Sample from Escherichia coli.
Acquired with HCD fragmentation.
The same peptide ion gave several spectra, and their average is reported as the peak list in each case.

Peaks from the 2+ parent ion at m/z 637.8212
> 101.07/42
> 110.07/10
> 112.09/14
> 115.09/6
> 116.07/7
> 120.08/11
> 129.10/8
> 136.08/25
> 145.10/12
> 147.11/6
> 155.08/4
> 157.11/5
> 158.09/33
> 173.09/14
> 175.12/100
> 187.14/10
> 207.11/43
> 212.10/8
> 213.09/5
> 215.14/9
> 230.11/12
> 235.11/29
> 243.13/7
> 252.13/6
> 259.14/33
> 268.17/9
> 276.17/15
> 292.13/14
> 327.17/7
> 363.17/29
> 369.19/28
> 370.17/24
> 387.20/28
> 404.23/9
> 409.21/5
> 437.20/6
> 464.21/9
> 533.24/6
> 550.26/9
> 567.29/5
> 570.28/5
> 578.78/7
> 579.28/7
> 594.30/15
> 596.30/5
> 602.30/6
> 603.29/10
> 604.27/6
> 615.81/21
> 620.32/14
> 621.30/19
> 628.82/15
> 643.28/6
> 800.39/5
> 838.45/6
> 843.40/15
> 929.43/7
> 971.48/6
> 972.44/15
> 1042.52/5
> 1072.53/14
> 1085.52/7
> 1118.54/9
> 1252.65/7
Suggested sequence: ATLESIAYQTR + a sodium ion in place of a proton (+21.982 Da) (site open)
Confidence: secure
Taxon: Escherichia coli
Fragment annotation:
> 101.07/42 imm(Q)
> 110.07/10 ?
> 112.09/14 imm(R-NH3)
> 115.09/6 ?
> 116.07/7 ?
> 120.08/11 ?
> 129.10/8 ?
> 136.08/25 imm(Y)
> 145.10/12 a2
> 147.11/6 ?
> 155.08/4 b2-H2O
> 157.11/5 y1-H2O
> 158.09/33 y1-NH3
> 173.09/14 b2
> 175.12/100 y1
> 187.14/10 internal-TL-CO
> 207.11/43 internal-AY-CO
> 212.10/8 internal-QT-H2O
> 213.09/5 ?
> 215.14/9 internal-TL
> 230.11/12 internal-QT
> 235.11/29 internal-AY
> 243.13/7 ?
> 252.13/6 ?
> 259.14/33 y2-NH3
> 268.17/9 b3-H2O
> 276.17/15 y2
> 292.13/14 internal-YQ
> 327.17/7 ?
> 363.17/29 internal-AYQ
> 369.19/28 ?
> 370.17/24 ?
> 387.20/28 y3-NH3
> 404.23/9 y3
> 409.21/5 a4
> 437.20/6 b4
> 464.21/9 internal-AYQT
> 533.24/6 ?
> 550.26/9 y4-NH3
> 567.29/5 y4
> 570.28/5 ?
> 578.78/7 ?
> 579.28/7 ?
> 594.30/15 ?
> 596.30/5 ?
> 602.30/6 y10²⁺
> 603.29/10 ?
> 604.27/6 ?
> 615.81/21 ?
> 620.32/14 y5-H2O
> 621.30/19 y5-NH3
> 628.82/15 p-H2O²⁺
> 643.28/6 ?
> 800.39/5 ?
> 838.45/6 y7
> 843.40/15 ?
> 929.43/7 ?
> 971.48/6 ?
> 972.44/15 y8-NH3
> 1042.52/5 ?
> 1072.53/14 ?
> 1085.52/7 y9-NH3
> 1118.54/9 ?
> 1252.65/7 ?